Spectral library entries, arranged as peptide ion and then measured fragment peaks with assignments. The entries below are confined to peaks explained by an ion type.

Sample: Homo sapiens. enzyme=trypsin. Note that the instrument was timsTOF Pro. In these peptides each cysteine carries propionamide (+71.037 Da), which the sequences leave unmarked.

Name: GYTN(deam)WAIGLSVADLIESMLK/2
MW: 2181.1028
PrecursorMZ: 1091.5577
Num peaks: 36
322.14 13 b3
373.15 19 internal N(deam)WA
403.16 12 internal TN(deam)W
478.27 20 y4
486.24 5 internal N(deam)WAI
595.25 73 a5
605.24 39 b5-H2O
607.31 52 y5
623.25 78 b5
666.29 42 a6
676.27 30 b6-H2O
694.29 93 b6
720.39 15 y6
779.37 47 a7
789.36 41 b7-H2O
807.37 100 b7
833.49 19 y7
846.38 6 b8-H2O
864.39 26 b8
873.48 13 y16(2+)
930.98 6 y17(2+)
948.51 16 y8
959.47 15 b9-H2O
977.47 32 b9
981.52 34 y18(2+)
1019.54 56 y9
1064.51 11 b10
1082.55 14 precursor-H2O(2+)
1083.05 32 precursor-NH3(2+)
1118.61 25 y10
1205.64 57 y11
1318.71 6 y12
1375.75 89 y13
1488.83 13 y14
1489.83 22 y14 13C
1559.87 29 y15
ID confidence: 99%